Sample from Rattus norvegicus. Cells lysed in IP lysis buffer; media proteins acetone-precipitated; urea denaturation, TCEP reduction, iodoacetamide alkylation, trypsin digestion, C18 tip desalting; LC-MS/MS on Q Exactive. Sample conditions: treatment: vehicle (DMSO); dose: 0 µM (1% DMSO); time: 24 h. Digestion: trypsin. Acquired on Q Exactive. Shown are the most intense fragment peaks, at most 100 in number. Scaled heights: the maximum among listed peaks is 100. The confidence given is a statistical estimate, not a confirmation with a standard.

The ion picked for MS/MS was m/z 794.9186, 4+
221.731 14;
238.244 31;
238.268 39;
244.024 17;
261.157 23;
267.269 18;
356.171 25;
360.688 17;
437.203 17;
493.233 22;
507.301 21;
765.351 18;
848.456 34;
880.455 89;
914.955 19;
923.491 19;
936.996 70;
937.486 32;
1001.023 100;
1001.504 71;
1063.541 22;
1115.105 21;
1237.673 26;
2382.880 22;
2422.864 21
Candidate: AFHHLLQTLNRPDSELQLNTGNGLFVNK
How sure: high, 90%
Intensity explained: 64%; Observed mass: 3175.645 Da; Order taken from the database: A1-H3, L5-T8, L9-N10, R11-E15, N19-T20, G21-L24, F25-V26, N27-K28
Identified fragments: y(2) 261.157 | b(3) 356.171 | b(4) 493.233 | y(4) 507.301 | y(8) 848.456 | b(15)++ 880.455 | y(17)-NH3++ 914.955 | b(16)++ 936.996 | b(17)++ 1001.023 | y(18)++ 1001.504 | y(10) 1063.541 | y(20)++ 1115.105